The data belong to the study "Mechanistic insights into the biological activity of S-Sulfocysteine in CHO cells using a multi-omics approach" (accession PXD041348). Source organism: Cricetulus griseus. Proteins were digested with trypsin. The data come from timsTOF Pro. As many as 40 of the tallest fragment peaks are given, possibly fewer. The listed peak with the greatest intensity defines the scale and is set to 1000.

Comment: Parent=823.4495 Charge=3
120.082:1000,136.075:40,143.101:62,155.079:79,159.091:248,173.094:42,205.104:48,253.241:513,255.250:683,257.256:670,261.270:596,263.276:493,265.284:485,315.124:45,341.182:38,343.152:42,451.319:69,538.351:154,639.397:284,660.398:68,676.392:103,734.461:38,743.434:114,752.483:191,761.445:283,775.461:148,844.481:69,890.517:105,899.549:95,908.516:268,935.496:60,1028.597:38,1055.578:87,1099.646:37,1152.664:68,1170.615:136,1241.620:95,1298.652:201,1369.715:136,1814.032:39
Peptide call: (tmtpro)-AIGNTFFDAGAAEFLTSK(tmtpro) [99%]
PTMs: a TMTpro tag on the N-terminus and a TMTpro tag on K18; Elemental formula: C101[13C]14H176N22[15N]4O33; Matched intensity: 40%; Backbone bonds with an ion: 13 of 17; Organism: Cricetulus griseus; Residues the ladder does not order: A1-N4, A9-G10
Fragment assignments: immonium F 120.082, y3 639.397, b5 761.445, b6 908.516, b10 1298.652, y4 752.483, y2 538.351, b11 1369.715, b8 1170.615, b5-H2O 743.434, y5 899.549, b7 1055.578, y1 451.319, b4 660.398, y8-H2O 1152.664, y6 1028.597